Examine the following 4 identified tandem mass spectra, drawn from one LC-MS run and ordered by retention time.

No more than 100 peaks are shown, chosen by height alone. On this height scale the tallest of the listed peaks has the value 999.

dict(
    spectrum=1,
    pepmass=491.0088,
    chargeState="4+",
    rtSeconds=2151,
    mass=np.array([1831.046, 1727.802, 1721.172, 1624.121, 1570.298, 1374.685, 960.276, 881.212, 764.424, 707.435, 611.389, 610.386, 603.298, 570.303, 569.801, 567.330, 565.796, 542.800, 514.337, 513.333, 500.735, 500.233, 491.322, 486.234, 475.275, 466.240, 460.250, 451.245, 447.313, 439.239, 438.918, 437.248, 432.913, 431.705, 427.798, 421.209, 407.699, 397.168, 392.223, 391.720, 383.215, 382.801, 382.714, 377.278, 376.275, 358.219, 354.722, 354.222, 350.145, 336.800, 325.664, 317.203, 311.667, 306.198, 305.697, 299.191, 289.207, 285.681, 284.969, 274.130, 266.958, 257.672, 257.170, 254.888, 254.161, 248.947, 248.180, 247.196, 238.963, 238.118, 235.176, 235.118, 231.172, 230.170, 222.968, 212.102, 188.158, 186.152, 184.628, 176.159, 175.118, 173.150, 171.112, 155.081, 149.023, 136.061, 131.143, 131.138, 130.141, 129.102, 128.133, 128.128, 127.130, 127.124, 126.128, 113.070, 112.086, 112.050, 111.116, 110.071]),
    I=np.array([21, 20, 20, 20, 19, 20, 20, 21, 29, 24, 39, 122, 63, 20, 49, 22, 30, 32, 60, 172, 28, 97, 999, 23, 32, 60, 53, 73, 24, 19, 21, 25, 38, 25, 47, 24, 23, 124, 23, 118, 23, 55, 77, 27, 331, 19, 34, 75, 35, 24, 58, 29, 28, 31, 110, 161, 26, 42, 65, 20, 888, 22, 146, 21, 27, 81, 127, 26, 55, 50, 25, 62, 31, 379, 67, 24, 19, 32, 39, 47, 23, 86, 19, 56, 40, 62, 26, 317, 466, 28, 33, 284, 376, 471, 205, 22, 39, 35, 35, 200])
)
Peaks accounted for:
376.275 → y1 +K[TMT6plex]
513.333 → y2 +H
257.170 → y2^2
610.386 → y3 +P
305.697 → y3^2
707.435 → y4 +P
354.222 → y4^2
397.168 → b1 +[TMT6plex]-S[Phospho]
325.664 → b3^2 +PR
431.705 → b5^2 +PD
500.233 → b6^2 +H
764.424 → b5-H3PO4
382.714 → b5-H3PO4^2
451.245 → b6-H3PO4^2
350.145 → internal-PDH
466.240 → internal-PRPD
603.298 → internal-PRPDH
110.071 → imm. H
112.086 → imm. R-NH3
230.170 → intact tag
126.128 → reporter ion
127.124 → reporter ion
127.130 → reporter ion
128.128 → reporter ion
128.133 → reporter ion
130.141 → reporter ion
131.138 → reporter ion
131.143 → reporter ion
231.172 → intact tag M+1
257.672 → y2^2 M+1
306.198 → y3^2 M+1
354.722 → y4^2 M+1
377.278 → y1 M+1
383.215 → b5-H3PO4^2 M+1
500.735 → b6^2 M+1
514.337 → y2 M+1
611.389 → y3 M+1
Sequence: [TMT6plex]-S[Phospho]PRPDHPGTPPHK[TMT6plex] - 99%
Intensity explained: 53%; Cleavages seen: 8 of 12; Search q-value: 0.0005

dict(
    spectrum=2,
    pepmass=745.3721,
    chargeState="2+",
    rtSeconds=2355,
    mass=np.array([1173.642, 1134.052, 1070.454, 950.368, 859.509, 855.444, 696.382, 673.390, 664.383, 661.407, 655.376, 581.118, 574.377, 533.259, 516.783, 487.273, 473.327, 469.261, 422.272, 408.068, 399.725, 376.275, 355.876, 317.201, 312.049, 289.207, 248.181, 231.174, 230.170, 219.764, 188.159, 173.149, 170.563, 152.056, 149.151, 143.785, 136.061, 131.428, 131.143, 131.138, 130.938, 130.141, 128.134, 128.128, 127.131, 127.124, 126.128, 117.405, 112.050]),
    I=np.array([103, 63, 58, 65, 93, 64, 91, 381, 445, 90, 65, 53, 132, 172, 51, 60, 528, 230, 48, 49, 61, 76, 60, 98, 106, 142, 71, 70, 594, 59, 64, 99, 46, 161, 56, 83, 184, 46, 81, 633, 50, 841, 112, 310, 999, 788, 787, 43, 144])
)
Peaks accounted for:
376.275 → y1 +K[TMT6plex]
473.327 → y2 +P
574.377 → y3 +T
661.407 → y4 +S
859.509 → y6 +PT
317.201 → b1 +[TMT6plex]-S
533.259 → b3-H3PO4
289.207 → a1
696.382 → precursor-H3PO4^2
230.170 → intact tag
126.128 → reporter ion
127.124 → reporter ion
127.131 → reporter ion
128.128 → reporter ion
128.134 → reporter ion
130.141 → reporter ion
131.138 → reporter ion
131.143 → reporter ion
231.174 → intact tag M+1
Sequence: [TMT6plex]-SM[Oxidation]S[Phospho]PTSTPK[TMT6plex] - 98%
Intensity explained: 68%; Cleavages seen: 6 of 8; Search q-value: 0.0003

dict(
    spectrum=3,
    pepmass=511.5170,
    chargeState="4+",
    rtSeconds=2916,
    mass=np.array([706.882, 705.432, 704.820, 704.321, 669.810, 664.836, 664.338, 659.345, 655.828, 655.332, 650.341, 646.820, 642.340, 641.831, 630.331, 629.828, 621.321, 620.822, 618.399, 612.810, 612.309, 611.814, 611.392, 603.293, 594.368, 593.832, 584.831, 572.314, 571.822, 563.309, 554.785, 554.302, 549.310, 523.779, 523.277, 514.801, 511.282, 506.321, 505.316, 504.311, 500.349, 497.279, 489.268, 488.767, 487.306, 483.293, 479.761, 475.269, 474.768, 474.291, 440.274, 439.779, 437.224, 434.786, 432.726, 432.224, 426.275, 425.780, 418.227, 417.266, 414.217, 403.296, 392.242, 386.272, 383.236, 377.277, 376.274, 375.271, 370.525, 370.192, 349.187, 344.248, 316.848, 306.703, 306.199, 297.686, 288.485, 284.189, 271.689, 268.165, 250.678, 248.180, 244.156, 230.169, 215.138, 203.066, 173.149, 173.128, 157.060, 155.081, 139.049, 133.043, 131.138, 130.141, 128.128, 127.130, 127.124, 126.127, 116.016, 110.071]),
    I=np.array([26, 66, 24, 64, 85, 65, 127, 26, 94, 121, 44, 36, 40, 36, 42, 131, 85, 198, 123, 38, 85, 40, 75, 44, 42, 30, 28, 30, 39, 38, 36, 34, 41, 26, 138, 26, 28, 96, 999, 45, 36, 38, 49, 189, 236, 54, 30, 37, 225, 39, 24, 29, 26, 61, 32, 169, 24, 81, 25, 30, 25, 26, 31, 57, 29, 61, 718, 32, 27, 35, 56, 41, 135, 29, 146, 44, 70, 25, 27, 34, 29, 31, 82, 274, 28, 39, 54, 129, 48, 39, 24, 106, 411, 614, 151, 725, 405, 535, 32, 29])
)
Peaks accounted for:
376.274 → y1 +K[TMT6plex]
505.316 → y2 +E
618.399 → y3 +L
705.432 → y4 +S
386.272 → b1 +[TMT6plex]-R
271.689 → b2^2 +R
432.224 → b5^2 +S[Phospho]PG
288.485 → b5^3
488.767 → b6^2 +L
669.810 → b9^2 +C[Carbamidomethyl]SD
487.306 → y2-H2O
244.156 → y2-H2O^2
611.392 → b3-H3PO4
306.199 → b3-H3PO4^2
383.236 → b5-H3PO4^2
439.779 → b6-H3PO4^2
479.761 → b6-H2O^2
563.309 → b8-H3PO4^2
603.293 → b8-H2O^2
620.822 → b9-H3PO4^2
664.338 → b10-H3PO4^2
704.321 → b10-H2O^2
155.081 → internal-PG
203.066 → internal-SD
268.165 → internal-PGL
133.043 → imm. C(cam)
230.169 → intact tag
126.127 → reporter ion
127.124 → reporter ion
127.130 → reporter ion
128.128 → reporter ion
130.141 → reporter ion
131.138 → reporter ion
306.703 → b3-H3PO4^2 M+1
377.277 → y1 M+1
432.726 → b5^2 M+1
489.268 → b6^2 M+1
506.321 → y2 M+1
621.321 → b9-H3PO4^2 M+1
664.836 → b10-H3PO4^2 M+1
704.820 → b10-H2O^2 M+1
Sequence: [TMT6plex]-RRS[Phospho]PGLC[Carbamidomethyl]SDSLEK[TMT6plex] - 99%
Intensity explained: 72%; Cleavages seen: 8 of 12; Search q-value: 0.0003

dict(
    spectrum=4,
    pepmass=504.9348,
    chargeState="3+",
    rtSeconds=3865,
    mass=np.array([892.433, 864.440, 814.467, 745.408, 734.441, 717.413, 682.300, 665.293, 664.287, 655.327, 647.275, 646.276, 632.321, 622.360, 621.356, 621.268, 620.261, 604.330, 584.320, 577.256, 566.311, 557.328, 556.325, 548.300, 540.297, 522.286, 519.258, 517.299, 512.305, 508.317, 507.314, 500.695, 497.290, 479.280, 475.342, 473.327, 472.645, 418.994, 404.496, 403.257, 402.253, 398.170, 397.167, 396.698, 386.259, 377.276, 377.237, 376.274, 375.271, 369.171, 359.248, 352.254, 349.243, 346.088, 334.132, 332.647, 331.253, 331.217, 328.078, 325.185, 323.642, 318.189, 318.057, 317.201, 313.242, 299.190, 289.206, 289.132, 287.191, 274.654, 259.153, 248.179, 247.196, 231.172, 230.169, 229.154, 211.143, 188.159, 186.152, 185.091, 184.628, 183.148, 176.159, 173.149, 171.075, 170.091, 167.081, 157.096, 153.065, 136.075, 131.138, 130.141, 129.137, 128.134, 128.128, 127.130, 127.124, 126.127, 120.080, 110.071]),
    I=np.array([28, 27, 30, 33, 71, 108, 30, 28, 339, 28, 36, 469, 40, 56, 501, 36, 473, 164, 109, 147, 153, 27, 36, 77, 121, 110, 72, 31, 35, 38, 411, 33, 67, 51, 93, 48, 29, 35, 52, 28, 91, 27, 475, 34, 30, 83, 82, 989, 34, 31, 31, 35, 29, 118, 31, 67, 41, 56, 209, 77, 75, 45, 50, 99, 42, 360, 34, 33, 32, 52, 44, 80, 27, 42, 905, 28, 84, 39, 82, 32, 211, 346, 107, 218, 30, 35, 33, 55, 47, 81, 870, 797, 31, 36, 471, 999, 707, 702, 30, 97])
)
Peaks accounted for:
376.274 → y1 +K[TMT6plex]
507.314 → y2 +M
621.356 → y3 +N
734.441 → y4 +L
397.167 → b1 +[TMT6plex]-S[Phospho]
682.300 → b4 +PTS
892.433 → b6 +PL
359.248 → y1-NH3
604.330 → y3-NH3
717.413 → y4-NH3
814.467 → y5-NH3
497.290 → b3-H3PO4
577.256 → b3-H2O
584.320 → b4-H3PO4
664.287 → b4-H2O
369.171 → a1
864.440 → a6
325.185 → internal-PLN
230.169 → intact tag
126.127 → reporter ion
127.124 → reporter ion
127.130 → reporter ion
128.128 → reporter ion
128.134 → reporter ion
129.137 → reporter ion
130.141 → reporter ion
131.138 → reporter ion
231.172 → intact tag M+1
377.276 → y1 M+1
398.170 → b1 M+1
508.317 → y2 M+1
622.360 → y3 M+1
665.293 → b4-H2O M+1
Sequence: [TMT6plex]-S[Phospho]PTSPLNMK[TMT6plex] - 99%
Intensity explained: 63%; Cleavages seen: 6 of 8; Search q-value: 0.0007

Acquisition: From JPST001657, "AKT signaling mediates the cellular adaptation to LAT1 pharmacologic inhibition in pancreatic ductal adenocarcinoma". Source organism: Homo sapiens. Cell lysates digested, labelled with tandem mass tags, phosphopeptides enriched by immobilized metal affinity chromatography (stepwise elution fractions); LC-MS/MS on a Q Exactive with MS2-based TMT quantitation. Cleavage enzyme: trypsin. The instrument used was Q Exactive.